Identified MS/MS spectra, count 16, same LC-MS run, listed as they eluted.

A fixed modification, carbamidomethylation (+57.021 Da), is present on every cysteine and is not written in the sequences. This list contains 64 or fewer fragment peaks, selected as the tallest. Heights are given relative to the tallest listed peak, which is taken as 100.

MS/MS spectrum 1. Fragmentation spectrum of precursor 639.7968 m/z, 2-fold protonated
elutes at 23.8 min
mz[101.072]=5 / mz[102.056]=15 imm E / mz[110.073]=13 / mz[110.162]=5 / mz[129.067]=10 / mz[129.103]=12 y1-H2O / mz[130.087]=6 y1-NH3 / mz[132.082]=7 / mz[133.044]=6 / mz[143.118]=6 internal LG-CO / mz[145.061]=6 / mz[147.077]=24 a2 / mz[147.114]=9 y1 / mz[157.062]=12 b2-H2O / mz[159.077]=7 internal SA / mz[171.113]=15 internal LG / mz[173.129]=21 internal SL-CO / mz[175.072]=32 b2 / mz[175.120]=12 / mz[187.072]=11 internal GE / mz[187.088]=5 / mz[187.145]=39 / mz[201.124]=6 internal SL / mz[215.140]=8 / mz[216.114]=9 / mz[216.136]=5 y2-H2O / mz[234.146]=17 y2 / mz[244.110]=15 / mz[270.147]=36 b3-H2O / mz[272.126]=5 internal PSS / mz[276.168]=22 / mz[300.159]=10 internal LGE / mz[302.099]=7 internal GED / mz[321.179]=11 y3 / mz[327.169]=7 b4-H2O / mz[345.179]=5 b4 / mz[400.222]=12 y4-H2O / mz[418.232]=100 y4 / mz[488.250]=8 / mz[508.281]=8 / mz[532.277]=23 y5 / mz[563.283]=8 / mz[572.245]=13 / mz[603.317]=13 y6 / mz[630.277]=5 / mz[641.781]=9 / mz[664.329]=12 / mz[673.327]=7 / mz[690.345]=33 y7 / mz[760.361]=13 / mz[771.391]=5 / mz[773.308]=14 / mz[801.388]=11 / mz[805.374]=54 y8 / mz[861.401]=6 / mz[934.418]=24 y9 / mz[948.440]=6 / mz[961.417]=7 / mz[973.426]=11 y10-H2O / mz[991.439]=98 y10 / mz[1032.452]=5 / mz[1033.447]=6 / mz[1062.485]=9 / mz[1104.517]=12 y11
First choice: SSLGEDSANPSSK (99%)

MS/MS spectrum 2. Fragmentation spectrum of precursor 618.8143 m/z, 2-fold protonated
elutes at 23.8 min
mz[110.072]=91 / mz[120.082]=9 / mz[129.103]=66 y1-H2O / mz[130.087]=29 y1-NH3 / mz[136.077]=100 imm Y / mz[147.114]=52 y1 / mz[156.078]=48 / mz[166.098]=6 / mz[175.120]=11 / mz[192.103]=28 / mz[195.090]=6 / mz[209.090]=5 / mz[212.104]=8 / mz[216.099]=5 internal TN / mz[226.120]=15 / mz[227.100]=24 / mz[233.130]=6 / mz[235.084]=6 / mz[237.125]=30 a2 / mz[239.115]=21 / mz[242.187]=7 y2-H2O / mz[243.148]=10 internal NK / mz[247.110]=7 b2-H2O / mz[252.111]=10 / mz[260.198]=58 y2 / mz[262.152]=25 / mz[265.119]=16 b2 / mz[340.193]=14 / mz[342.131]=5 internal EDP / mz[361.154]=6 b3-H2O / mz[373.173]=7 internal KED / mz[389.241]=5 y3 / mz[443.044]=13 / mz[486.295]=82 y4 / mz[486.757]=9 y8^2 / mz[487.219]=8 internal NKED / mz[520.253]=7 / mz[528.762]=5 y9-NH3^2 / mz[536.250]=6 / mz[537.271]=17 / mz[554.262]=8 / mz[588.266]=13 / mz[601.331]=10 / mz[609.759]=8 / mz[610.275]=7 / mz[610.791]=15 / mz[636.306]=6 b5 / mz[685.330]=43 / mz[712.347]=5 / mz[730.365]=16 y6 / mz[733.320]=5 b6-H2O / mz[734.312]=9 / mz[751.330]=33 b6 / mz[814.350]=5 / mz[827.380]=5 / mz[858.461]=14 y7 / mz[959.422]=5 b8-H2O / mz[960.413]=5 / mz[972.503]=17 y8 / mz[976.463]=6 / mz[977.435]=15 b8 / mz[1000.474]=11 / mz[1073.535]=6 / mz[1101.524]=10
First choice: YTNKEDPELK (99%)

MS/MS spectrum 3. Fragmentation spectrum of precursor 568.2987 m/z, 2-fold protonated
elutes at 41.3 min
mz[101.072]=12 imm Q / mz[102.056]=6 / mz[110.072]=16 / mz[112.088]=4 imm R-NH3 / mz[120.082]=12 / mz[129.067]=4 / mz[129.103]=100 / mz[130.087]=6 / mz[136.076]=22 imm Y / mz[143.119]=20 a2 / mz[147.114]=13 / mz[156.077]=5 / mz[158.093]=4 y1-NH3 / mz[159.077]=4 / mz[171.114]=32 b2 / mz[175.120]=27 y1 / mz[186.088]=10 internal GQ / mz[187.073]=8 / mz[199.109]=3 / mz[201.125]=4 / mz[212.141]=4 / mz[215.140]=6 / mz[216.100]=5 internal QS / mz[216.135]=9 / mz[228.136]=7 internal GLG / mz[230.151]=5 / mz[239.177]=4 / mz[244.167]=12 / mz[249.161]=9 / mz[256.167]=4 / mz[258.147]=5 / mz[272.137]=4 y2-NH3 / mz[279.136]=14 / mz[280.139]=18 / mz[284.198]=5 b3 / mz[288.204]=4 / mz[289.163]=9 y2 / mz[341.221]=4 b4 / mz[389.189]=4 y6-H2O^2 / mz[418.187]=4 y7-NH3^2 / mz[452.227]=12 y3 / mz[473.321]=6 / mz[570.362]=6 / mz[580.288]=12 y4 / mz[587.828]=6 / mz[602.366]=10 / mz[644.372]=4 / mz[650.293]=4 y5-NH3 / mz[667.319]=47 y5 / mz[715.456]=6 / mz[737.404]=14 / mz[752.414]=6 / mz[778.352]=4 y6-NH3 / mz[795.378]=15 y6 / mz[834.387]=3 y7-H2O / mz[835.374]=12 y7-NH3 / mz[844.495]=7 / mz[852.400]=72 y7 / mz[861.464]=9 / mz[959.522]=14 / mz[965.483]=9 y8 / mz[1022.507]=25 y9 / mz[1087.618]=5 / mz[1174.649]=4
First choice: LGLGQSQYNR (99%)

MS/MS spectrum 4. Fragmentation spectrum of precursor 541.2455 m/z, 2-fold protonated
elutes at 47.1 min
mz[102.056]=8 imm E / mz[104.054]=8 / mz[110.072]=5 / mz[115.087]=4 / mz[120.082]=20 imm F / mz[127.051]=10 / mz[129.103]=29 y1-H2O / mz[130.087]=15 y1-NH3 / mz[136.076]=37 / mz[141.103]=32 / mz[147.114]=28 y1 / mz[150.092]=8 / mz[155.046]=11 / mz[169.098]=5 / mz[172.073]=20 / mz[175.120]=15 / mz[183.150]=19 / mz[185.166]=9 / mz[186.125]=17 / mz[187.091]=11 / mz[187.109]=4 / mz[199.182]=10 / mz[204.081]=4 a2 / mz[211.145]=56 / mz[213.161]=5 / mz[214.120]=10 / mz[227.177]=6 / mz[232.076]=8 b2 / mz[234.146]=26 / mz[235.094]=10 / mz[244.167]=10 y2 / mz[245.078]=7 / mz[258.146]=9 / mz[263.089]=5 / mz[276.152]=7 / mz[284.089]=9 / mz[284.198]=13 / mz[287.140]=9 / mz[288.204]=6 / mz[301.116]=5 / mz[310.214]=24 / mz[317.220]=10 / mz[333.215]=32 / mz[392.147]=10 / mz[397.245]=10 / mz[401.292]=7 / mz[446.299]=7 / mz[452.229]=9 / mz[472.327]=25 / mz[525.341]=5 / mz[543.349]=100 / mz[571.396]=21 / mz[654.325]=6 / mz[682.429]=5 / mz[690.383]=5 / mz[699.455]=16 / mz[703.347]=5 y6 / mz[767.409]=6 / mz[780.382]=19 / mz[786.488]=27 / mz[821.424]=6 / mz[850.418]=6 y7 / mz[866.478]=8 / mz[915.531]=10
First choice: ACFAVCEPK (90%)

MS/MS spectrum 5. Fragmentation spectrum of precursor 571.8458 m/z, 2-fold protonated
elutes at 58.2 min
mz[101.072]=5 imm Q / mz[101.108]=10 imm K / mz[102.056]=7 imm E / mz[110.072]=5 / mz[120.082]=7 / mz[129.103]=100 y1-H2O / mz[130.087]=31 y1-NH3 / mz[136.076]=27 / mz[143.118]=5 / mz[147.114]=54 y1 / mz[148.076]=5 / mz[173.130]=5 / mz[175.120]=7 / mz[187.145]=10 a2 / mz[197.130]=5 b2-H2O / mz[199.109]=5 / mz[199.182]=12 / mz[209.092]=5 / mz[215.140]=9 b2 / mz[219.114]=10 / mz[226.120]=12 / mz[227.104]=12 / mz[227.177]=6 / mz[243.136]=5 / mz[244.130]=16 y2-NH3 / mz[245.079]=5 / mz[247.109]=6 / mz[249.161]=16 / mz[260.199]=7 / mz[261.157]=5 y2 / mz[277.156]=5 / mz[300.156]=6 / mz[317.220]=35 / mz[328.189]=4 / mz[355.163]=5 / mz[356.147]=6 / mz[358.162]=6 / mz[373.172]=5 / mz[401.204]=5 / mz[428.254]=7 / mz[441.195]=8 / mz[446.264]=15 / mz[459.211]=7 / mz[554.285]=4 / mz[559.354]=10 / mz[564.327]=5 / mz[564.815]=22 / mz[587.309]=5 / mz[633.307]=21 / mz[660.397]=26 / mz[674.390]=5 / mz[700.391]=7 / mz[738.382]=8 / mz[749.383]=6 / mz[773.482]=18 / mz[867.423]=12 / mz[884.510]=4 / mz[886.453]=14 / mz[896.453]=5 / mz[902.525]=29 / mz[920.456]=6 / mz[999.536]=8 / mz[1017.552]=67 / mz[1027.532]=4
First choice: ITQVVEVINK (90%)

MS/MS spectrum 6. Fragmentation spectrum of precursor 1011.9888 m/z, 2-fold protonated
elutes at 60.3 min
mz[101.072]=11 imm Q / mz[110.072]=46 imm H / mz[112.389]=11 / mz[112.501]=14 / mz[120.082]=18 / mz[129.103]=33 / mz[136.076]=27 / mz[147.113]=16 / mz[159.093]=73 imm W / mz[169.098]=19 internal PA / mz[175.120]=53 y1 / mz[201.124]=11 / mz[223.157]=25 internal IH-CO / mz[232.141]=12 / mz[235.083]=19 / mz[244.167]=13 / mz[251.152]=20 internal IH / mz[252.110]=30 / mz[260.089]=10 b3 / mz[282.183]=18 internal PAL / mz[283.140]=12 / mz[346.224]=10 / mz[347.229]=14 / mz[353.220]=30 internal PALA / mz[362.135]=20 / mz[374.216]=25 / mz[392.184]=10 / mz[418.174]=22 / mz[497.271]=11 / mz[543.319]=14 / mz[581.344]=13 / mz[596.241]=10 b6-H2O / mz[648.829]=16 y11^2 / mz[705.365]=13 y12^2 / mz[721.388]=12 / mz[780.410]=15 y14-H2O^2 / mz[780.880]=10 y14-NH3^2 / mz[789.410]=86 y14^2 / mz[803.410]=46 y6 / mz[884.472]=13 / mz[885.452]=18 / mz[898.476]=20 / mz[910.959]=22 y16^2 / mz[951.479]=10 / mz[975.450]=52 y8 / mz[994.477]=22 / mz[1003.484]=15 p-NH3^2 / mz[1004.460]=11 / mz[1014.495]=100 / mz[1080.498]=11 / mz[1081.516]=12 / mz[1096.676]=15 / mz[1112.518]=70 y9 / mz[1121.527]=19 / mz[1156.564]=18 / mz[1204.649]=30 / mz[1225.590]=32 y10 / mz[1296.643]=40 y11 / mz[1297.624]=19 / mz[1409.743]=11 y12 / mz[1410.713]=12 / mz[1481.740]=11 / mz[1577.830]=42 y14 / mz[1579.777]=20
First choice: SDGWPALAIHGDKEQNER (99%)

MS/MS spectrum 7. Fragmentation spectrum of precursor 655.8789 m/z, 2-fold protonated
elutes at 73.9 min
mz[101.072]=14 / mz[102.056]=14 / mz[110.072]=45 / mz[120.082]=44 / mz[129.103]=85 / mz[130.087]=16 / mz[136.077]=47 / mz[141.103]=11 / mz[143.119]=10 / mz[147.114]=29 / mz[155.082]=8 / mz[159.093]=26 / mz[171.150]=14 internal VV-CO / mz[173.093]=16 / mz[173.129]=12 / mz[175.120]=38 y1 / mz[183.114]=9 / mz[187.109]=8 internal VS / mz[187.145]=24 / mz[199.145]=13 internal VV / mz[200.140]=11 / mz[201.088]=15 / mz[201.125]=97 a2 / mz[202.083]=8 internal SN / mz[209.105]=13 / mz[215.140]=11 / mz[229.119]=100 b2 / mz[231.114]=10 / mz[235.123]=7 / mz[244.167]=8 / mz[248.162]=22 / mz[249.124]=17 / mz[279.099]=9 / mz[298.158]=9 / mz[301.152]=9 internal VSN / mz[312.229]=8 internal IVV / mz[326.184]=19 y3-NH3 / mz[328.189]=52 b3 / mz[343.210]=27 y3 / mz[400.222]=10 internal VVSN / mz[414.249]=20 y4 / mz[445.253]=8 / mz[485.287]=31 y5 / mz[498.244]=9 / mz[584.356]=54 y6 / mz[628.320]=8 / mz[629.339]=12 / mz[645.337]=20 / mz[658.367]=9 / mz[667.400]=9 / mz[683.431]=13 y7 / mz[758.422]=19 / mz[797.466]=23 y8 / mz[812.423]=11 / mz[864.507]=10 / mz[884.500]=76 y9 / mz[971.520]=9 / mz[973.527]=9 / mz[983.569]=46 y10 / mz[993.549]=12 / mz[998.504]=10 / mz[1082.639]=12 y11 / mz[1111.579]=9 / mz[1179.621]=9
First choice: DIVVSNVVAAPAR (99%)

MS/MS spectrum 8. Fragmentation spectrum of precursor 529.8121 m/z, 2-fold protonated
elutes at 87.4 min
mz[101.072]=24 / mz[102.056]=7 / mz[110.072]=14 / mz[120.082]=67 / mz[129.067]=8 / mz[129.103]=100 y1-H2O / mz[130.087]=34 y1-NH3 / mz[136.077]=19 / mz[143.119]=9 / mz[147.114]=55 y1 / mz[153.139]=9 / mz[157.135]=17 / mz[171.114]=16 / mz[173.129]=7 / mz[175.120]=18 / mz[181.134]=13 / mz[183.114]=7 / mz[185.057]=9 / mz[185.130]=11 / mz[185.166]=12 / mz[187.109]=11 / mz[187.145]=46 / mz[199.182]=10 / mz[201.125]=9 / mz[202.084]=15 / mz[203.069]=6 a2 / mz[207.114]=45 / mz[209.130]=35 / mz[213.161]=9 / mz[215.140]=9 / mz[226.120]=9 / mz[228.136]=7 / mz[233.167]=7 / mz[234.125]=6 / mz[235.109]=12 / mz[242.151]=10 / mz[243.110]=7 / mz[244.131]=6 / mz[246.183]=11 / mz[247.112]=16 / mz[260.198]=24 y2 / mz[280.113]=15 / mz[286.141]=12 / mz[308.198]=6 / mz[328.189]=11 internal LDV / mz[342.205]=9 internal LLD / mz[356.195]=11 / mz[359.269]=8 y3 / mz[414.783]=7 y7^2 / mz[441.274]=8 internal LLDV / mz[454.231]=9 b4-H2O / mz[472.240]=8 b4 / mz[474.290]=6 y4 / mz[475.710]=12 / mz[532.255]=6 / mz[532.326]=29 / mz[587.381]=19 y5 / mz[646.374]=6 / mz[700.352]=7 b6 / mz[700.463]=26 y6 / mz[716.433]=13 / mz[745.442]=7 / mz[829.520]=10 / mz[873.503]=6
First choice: DDKLLDVLK (99%)

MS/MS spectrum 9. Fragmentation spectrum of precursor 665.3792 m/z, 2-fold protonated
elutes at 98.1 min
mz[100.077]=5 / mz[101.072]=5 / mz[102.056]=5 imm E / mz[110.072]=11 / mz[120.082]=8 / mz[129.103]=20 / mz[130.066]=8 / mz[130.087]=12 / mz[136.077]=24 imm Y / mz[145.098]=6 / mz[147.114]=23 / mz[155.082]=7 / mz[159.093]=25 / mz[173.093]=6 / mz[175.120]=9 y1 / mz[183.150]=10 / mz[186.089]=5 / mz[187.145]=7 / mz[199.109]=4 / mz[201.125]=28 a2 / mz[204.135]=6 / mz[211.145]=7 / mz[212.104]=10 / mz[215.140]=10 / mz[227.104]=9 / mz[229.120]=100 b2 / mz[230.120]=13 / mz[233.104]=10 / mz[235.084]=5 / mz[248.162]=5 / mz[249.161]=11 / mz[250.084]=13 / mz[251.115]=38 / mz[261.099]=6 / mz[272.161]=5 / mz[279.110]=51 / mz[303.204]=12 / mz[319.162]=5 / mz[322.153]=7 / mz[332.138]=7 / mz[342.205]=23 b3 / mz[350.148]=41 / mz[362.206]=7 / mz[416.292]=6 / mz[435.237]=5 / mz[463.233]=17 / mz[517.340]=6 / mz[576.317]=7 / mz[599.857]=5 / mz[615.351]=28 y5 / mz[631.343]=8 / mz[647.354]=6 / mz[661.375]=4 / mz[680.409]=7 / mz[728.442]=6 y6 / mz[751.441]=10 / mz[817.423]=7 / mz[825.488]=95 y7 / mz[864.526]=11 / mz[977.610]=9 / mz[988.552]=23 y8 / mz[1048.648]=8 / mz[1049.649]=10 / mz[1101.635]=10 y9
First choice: VEIYPLPETIR (99%)

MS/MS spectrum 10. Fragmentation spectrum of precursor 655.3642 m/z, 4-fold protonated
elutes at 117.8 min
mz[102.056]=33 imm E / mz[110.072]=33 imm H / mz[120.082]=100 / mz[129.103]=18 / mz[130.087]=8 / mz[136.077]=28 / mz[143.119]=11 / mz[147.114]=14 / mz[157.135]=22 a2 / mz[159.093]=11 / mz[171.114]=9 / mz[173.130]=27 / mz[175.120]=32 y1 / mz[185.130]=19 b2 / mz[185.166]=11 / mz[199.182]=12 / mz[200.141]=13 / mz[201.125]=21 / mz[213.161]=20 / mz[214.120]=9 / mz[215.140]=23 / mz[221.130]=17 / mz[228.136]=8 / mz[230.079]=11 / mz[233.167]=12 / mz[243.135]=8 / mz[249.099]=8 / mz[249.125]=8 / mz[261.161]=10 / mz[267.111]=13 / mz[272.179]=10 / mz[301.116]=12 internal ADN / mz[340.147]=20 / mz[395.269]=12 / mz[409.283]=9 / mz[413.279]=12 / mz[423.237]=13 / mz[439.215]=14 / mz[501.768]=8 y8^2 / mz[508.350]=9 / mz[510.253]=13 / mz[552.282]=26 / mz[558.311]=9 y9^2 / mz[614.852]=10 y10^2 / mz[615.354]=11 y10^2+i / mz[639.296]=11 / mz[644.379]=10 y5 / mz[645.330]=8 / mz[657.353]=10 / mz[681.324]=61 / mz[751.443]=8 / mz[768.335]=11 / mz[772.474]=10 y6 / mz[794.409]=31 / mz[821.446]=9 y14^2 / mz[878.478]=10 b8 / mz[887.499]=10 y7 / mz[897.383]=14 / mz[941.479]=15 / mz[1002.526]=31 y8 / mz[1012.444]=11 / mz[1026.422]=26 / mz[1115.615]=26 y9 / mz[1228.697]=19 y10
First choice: IAVEHLNTVADNILIDDKENLLR (90%)
Likely interfering peptide: AMHVAEEEEFLEETFR, charge 3, m/z 656.30; its peaks: 340.147 [b3], 423.237 [y3], 439.215 [b4], 510.253 [b5], 552.282 [y4], 639.296 [b6], 681.324 [y5], 768.335 [b7], 794.409 [y6], 897.383 [b8], 941.479 [y7], 1026.422 [b9]

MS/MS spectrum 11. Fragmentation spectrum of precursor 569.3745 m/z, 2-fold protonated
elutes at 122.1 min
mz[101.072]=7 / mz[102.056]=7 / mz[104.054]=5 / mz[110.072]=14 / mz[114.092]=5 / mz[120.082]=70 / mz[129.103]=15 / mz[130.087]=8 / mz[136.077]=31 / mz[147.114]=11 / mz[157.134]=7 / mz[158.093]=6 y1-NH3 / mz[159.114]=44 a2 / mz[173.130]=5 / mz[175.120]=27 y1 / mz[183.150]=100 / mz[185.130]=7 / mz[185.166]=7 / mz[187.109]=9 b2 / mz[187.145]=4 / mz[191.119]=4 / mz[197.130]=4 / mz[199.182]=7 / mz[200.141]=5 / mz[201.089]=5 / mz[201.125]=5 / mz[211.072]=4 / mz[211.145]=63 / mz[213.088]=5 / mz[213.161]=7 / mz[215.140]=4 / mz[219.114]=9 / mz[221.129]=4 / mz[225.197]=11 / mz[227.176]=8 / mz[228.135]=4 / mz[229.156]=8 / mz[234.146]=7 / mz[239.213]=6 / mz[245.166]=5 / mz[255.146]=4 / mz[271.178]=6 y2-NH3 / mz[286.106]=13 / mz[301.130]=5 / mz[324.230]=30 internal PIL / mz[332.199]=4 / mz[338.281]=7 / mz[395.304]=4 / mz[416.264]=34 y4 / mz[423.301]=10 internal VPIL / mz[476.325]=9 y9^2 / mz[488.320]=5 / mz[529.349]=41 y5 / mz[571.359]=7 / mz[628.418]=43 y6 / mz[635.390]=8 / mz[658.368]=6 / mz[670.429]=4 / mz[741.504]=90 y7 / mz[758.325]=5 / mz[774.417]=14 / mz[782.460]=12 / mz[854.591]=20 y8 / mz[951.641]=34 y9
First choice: SVPILVLGAIR (99%)

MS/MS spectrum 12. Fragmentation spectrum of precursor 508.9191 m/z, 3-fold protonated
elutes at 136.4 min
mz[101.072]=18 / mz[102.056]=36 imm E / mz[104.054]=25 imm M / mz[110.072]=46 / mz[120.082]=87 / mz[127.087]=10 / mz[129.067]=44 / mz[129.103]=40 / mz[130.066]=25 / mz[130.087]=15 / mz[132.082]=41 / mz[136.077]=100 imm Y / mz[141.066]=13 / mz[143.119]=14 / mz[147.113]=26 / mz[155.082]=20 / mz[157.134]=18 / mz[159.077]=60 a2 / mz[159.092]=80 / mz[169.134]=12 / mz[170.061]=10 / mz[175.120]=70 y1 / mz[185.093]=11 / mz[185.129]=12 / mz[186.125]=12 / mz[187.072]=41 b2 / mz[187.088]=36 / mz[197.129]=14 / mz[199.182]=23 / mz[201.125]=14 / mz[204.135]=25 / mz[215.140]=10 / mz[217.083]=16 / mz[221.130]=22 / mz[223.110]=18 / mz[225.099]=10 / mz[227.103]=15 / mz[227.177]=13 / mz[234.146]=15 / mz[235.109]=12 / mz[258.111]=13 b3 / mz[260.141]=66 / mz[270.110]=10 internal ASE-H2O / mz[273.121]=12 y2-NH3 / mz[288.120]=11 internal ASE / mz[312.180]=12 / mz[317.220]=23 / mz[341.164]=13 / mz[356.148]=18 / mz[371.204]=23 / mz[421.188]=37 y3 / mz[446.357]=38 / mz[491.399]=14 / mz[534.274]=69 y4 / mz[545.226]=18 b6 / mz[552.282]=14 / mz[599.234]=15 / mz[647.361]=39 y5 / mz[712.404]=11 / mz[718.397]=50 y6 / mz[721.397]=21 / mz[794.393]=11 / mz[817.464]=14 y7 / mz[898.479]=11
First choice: DAASEAYVAILMDR (99%)

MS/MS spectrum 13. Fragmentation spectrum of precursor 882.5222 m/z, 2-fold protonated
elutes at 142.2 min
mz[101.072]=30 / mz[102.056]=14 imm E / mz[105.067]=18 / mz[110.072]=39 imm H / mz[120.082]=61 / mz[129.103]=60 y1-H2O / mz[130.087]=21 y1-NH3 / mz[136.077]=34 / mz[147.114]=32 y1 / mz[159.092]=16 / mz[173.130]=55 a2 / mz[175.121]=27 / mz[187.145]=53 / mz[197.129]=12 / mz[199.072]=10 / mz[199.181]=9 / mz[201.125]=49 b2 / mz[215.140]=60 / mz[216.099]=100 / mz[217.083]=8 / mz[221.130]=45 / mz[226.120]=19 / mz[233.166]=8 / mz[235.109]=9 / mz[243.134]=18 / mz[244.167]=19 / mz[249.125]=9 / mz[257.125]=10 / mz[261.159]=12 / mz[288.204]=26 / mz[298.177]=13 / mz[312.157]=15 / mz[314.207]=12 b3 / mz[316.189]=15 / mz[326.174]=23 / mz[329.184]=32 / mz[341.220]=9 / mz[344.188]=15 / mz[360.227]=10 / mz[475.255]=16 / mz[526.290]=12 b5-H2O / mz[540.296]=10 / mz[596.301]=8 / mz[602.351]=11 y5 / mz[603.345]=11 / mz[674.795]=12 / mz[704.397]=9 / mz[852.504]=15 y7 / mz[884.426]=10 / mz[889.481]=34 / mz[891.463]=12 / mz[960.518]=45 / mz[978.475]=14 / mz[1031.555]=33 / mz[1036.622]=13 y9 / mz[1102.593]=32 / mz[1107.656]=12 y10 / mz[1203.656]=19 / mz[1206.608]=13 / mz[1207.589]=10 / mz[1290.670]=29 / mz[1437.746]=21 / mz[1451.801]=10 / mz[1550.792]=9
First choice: SIIETIAAIHLLNVEK (90%)

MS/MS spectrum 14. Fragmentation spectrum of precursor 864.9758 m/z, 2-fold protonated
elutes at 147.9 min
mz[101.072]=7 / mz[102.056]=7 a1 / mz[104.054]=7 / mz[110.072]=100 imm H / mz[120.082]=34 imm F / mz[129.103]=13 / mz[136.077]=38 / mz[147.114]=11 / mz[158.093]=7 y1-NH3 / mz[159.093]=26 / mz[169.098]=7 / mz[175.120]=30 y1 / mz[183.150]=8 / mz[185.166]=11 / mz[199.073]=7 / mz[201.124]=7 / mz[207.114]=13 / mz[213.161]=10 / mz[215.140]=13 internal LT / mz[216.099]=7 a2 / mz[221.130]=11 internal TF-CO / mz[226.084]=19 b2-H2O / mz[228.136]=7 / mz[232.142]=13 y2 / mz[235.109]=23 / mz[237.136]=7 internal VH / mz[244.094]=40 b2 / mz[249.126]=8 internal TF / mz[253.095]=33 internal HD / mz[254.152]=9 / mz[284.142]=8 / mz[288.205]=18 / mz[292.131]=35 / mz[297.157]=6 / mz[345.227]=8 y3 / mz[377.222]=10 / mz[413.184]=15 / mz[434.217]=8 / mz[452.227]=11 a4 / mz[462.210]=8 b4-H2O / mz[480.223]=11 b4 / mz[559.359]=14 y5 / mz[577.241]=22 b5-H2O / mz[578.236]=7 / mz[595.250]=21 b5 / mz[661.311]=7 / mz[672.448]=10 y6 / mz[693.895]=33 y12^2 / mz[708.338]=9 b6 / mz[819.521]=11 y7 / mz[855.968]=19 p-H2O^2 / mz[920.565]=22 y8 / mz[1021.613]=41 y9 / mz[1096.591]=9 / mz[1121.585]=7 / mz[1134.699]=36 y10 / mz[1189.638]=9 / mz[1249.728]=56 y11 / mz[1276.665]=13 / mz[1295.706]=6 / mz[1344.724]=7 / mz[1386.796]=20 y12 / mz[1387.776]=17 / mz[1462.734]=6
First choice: ENVHDLTTFLTLIGR (99%)

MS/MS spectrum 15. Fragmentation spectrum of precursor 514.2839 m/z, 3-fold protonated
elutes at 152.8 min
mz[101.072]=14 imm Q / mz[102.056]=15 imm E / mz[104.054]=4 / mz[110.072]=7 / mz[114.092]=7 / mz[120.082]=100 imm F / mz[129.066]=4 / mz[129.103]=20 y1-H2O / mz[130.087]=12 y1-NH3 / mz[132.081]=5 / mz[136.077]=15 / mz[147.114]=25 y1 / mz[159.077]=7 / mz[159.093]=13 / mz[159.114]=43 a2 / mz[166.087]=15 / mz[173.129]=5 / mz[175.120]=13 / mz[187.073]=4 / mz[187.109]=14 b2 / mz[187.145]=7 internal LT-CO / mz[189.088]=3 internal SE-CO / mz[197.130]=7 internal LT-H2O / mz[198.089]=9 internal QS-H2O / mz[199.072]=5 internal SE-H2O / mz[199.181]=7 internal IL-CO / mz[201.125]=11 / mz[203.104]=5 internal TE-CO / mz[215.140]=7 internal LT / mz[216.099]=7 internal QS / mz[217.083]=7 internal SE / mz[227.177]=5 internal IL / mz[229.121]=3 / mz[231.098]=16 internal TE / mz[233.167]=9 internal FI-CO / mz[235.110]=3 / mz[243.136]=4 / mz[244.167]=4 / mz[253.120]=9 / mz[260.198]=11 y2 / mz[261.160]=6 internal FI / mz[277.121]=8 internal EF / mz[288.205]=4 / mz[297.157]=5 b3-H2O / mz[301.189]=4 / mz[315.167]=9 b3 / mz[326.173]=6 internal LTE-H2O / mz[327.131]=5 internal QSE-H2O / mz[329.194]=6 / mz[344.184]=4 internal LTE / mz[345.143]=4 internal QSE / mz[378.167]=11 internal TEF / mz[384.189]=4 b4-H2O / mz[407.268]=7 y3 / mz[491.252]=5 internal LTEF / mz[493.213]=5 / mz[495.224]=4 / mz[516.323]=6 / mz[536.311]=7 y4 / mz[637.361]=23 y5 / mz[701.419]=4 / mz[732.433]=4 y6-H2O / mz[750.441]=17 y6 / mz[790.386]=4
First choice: SVQSEFILTEFLK (99%)

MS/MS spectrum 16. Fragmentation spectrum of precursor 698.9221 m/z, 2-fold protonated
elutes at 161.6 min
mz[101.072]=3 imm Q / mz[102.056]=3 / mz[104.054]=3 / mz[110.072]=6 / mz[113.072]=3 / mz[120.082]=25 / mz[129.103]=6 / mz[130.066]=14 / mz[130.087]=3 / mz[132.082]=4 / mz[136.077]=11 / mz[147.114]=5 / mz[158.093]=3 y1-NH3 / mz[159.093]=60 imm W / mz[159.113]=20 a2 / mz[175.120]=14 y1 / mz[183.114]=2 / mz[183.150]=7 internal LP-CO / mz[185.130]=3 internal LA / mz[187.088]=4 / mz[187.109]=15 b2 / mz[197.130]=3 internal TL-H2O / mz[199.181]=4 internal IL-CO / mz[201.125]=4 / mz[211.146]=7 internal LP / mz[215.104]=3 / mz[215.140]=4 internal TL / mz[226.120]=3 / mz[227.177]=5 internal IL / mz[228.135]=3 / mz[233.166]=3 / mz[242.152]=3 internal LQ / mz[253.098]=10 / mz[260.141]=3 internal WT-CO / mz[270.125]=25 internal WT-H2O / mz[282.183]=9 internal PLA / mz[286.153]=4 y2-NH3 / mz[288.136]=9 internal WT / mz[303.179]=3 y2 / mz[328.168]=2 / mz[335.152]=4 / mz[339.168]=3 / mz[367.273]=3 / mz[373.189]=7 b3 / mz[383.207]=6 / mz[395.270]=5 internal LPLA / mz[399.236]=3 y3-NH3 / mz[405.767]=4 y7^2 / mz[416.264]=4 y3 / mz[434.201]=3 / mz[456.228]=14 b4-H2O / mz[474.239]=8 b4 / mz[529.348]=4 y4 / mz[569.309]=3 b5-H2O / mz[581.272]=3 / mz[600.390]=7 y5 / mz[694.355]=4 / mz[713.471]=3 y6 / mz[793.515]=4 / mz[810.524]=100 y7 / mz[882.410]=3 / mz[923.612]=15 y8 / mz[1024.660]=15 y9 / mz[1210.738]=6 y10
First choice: SVWTLPLAILQR (99%)

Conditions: Origin (species): Candida albicans. Experimental condition: material: isolated mitochondria; extract: FASP trypsin digest. Digestion: trypsin. The instrument was LTQ Orbitrap Elite, and the fragmentation method was HCD.